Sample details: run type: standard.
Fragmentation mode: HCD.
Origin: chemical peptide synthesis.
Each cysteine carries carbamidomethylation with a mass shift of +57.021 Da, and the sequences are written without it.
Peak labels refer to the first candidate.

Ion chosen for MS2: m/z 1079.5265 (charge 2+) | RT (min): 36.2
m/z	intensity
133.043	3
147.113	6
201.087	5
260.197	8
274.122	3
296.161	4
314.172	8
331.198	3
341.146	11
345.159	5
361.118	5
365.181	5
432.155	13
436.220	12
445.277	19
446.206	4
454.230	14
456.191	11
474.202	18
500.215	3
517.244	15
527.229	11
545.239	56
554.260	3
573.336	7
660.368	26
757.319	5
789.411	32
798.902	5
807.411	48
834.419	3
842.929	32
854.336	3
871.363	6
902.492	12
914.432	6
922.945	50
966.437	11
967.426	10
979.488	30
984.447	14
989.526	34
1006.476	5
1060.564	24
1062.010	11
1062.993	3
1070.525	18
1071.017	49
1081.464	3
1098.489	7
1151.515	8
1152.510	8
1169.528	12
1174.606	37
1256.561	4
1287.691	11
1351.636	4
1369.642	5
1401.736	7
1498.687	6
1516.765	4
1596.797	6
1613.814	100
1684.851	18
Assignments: 1613.814 y15 | 545.239 b5 | 922.945 y17^2+ | 1071.017 precursor-NH3^2+ | 807.411 y15^2+ | 1174.606 y11 | 989.526 y9 | 789.411 y7 | 842.929 y16^2+ | 979.488 y18^2+ | 660.368 y6 | 1060.564 y10 | 445.277 y4 | 1070.525 precursor-H2O^2+ | 1684.851 y16 | 474.202 b4 | 517.244 a5 | 984.447 b9 | 1169.528 b11 | 902.492 y8 | 527.229 b5-H2O | 1287.691 y12 | 456.191 b4-H2O | 966.437 b9-H2O | 967.426 b9-NH3 | 1152.510 b11-NH3 | 1151.515 b11-H2O | 260.197 y2 | 314.172 b3 | 1098.489 b10 | 573.336 y5 | 1401.736 y13 | 1596.797 y15-NH3 | 914.432 y17-NH3^2+ | 147.113 y1 | 1498.687 b14 | 871.363 b8 | 201.087 b2 | 345.159 internal-ALC | 757.319 b7 | 1369.642 b13 | 798.902 y15-NH3^2+ | 1351.636 b13-H2O | 1256.561 b12 | 296.161 b3-H2O | 1516.765 y14 | 446.206 a4 | 274.122 internal-LC | 133.043 immonium C(cam) | 1081.464 b10-NH3 | 854.336 b8-NH3 | 834.419 y16-NH3^2+ | 554.260 internal-PDNLN
Potential peptides:
#1 EALCAPDNLNASIESQGQIK, high, 99%
Share of listed intensity explained: 91%
Measured neutral mass: 2157.038 Da
Residues whose order the peaks leave open: E1-A2, G17-Q18